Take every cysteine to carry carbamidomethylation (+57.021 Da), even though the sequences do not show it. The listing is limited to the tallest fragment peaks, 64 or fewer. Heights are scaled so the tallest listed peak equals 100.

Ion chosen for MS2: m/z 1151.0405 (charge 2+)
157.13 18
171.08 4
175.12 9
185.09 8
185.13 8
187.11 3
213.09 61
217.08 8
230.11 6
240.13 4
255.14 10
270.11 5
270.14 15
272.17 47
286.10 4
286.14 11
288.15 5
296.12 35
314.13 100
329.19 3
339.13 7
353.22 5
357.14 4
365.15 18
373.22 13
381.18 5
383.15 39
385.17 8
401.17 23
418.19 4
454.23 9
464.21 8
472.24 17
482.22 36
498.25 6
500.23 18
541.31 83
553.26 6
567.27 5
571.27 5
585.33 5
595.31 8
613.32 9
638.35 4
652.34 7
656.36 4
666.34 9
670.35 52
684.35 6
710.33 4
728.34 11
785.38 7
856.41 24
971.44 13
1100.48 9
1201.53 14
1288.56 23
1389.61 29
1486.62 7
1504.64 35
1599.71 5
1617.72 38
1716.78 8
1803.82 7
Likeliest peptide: ALPDTSVLDTSTEDADEPATPR (99%)
Elemental formula: C95H153N25O41 | Monoisotopic mass: 2300.0656 Da | Matched intensity: 76% | Bond coverage: 17 of 21 | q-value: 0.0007 | Observed mass: 2300.066 Da
Fragment annotation: 314.13 [internal PDT]; 541.31 [y(5)]; 213.09 [internal PD]; 670.35 [y(6)]; 272.17 [y(2)]; 1617.72 [y(15)]; 296.12 [internal PDT-H2O]; 1504.64 [y(14)]; 1389.61 [y(13)]; 856.41 [y(8)]; 1288.56 [y(12)]; 401.17 [internal PDTS]; 157.13 [a(2)]; 500.23 [internal PDTSV]; 270.14 [internal PAT]; 1201.53 [y(11)]; 971.44 [y(9)]; 373.22 [y(3)]; 255.14 [y(2)-NH3]; 175.12 [y(1)]; 613.32 [internal PDTSVL]; 1100.48 [y(10)]; 666.34 [b(7)-H2O]; 1716.78 [y(16)]; 185.09 [internal PD-CO]; 185.13 [b(2)]; 217.08 [internal DT]; 1803.82 [y(17)]; 652.34 [y(6)-H2O]; 785.38 [y(7)]; 1486.62 [y(14)-H2O]; 498.25 [b(5)]; 684.35 [b(7)]; 567.27 [b(6)-H2O]; 1599.71 [y(15)-H2O]; 288.15 [internal TSV]; 656.36 [a(7)]; 187.11 [internal SV]

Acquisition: Species listed for the study: Spodoptera frugiperda and Trichoplusia ni. Sample conditions: strain: Sf21; material: cells; extract: tryptic peptides, high pH reversed-phase prefractionated; method: MaxQuant Andromeda peak list, HCD FTMS. Proteins were cut into peptides with trypsin. Peaks come from MaxQuant's processed lists, in which most multiply charged fragments are given as 1+.